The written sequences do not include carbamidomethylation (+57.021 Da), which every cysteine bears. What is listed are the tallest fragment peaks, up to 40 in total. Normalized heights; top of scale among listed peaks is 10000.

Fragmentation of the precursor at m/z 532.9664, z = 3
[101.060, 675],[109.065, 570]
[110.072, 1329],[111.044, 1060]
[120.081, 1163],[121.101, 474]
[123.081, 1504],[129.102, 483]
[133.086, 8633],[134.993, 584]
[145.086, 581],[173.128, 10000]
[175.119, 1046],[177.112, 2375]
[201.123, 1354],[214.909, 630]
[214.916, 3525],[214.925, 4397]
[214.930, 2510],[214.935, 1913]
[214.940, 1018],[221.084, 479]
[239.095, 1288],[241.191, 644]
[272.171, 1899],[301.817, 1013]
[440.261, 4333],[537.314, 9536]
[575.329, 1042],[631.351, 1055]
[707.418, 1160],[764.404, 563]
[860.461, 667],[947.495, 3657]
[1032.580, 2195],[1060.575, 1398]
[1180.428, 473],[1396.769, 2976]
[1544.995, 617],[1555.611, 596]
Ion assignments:
- y1, 175.119
- y2, 272.171
- y4, 440.261
- y5, 537.314
- y7, 707.418
- y13, 1396.769
- b2, 201.123
- b9, 947.495
- b10, 1060.575
- a2, 173.128
- a10, 1032.580
- imm F, 120.081
Rank 1: SLGTFRLDGIPPAPR, probability 0.99
Elemental formula: C72H117N21O20
Precursor mass error: -0.6 ppm
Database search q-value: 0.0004
Order taken from the database: S1-L2, G3-D8, P12-A13

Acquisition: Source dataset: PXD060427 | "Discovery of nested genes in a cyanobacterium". Sample from Synechocystis sp. PCC 6803. Sample conditions: strain: PCC 6803; material: cells; genotype: wild type with plasmid pVZ322S expressing Chr1_116115-3xFLAG; treatment: bait: Chr1_116115-3xFLAG; time: 24 h after rhamnose induction; medium: CD medium (high-density cultivation); extract: anti-FLAG co-immunoprecipitation eluate. The peptides result from digestion with trypsin. The peptides were measured on Q Exactive HF. Note that fragments of known charge are reported as if singly charged.